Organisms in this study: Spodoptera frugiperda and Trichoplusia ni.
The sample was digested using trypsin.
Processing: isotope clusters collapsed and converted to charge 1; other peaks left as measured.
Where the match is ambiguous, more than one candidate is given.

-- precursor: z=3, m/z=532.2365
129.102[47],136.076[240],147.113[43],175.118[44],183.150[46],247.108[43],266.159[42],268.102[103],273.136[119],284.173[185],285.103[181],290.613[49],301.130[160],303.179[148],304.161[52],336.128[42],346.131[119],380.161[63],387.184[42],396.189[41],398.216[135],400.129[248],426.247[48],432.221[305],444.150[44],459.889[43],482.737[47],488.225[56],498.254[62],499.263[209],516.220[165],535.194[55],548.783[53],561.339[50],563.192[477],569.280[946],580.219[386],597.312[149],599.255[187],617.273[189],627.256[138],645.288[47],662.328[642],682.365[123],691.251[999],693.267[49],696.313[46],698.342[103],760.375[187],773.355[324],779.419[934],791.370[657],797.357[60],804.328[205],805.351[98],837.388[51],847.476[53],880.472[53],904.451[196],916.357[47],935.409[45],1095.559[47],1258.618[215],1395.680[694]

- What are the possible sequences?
  M[+15.9949]HDYQIEYTNHK - 99%

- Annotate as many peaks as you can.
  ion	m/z
y(1)	147.113
y(2)	284.173
y(3)	398.216
y(4)	499.263
y(5)	662.328
y(6)	791.370
y(6)^2	396.189
y(7)	904.451
b(2)	285.103
b(3)	400.129
b(4)	563.192
b(5)	691.251
b(5)^2	346.131
b(9)^2	599.255
y(1)-H2O	129.102
y(2)-H2O	266.159
y(6)-H2O	773.355
y(6)-H2O^2	387.184
b(3)-CH4SO	336.128
b(5)-CH4SO	627.256
b(7)-NH3	916.357
int. YTNH	516.220
immonium Y	136.076

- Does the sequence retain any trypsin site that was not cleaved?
  None present.

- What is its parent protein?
  SFRICE_007005 (SFRICE_007005, A0A2H1WK67, Spodoptera frugiperda), residues 313 to 324; the same sequence is also encoded elsewhere (other genes: 3).